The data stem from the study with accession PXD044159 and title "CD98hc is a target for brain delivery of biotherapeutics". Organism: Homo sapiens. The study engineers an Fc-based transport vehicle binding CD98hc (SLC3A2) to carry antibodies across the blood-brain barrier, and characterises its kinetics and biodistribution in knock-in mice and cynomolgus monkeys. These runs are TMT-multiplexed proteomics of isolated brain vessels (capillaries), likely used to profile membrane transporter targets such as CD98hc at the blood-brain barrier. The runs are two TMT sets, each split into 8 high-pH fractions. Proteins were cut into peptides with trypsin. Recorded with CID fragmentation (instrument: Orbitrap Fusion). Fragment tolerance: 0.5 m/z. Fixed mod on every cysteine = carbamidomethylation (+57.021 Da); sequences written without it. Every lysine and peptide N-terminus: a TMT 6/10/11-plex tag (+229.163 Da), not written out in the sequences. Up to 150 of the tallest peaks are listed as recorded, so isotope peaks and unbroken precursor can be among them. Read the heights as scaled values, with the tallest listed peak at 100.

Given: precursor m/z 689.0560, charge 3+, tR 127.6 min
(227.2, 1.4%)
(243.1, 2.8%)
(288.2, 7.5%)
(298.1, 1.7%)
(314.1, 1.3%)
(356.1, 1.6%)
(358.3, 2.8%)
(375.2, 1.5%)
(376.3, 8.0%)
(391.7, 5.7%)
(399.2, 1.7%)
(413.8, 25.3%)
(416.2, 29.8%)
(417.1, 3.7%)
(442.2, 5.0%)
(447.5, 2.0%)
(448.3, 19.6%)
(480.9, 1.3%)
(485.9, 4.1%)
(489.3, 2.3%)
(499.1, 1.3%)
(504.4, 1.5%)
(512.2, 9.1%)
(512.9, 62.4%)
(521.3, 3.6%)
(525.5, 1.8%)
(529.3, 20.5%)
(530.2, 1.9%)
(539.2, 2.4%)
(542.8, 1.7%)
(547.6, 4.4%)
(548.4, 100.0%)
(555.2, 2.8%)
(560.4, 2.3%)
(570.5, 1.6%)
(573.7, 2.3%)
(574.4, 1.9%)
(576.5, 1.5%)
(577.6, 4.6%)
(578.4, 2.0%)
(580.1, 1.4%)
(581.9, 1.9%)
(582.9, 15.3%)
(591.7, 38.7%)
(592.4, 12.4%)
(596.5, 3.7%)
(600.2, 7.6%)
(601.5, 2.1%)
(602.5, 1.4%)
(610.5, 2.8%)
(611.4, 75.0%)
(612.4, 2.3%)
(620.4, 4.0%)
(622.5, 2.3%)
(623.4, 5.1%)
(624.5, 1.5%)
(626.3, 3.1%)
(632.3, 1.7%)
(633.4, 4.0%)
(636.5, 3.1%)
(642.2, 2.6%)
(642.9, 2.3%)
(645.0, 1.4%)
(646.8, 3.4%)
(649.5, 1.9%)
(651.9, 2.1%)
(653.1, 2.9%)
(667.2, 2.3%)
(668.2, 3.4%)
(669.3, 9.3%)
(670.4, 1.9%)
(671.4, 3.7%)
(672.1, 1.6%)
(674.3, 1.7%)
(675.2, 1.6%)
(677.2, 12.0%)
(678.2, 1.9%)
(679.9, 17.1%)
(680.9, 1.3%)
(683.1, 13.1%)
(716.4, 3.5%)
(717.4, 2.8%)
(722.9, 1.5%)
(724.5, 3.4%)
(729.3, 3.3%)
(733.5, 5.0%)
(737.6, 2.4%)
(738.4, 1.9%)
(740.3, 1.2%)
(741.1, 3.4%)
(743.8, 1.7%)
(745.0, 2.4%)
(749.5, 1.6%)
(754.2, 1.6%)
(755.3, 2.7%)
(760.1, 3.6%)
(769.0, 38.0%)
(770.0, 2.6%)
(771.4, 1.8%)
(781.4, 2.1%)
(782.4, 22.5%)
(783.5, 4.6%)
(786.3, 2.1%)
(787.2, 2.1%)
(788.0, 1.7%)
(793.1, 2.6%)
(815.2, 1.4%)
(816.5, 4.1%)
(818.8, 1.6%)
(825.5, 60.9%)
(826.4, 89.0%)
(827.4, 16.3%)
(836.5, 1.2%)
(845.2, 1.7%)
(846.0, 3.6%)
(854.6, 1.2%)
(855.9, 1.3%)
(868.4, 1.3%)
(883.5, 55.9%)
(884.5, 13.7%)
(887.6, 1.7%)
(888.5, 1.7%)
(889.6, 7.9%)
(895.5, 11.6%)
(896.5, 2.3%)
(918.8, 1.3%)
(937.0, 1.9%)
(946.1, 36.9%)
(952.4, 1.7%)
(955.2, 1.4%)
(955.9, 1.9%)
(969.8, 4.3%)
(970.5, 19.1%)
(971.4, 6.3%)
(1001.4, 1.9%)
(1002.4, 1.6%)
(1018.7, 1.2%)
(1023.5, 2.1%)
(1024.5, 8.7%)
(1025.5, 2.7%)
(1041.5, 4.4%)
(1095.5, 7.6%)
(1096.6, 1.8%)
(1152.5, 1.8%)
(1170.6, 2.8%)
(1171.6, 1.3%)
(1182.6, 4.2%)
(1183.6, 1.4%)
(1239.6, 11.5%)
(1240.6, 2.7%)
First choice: QPDVILEASGPEAIQIR, probability 0.99
Calculated monoisotopic mass: 2064.1418 Da
Mass error: +2.1 ppm
Explained intensity: 69%
Cleavages seen: 13 of 16
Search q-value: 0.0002
From protein: Utrophin (UTRN, P46939)
Protein positions: 1931-1947
Organism: Homo sapiens
Stretches of unproven order: P2-V4, E12-A13
Interpreted peaks:
288.2: y2
358.3: b1
413.8: y7++
416.2: y3
417.1: y3 iso1
442.2: y8++
448.3: b6++
485.9: y9++
521.3: y10++
529.3: y4
530.2: y4 iso1
548.4: b8++
582.9: b9-H2O++
591.7: b9++
611.4: b10-H2O++
669.3: b4
670.4: b4 iso1
683.1: parent-H2O+++
729.3: y6
769.0: b13++
782.4: b5
783.5: b5 iso1
825.5: b14++
826.4: y7
827.4: y7 iso1
883.5: y8
884.5: y8 iso1
895.5: b6
896.5: b6 iso1
946.1: b16++
970.5: y9
971.4: y9 iso1
1024.5: b7
1025.5: b7 iso1
1041.5: y10
1095.5: b8
1096.6: b8 iso1
1170.6: y11
1171.6: y11 iso1
1182.6: b9
1183.6: b9 iso1
1239.6: b10
1240.6: b10 iso1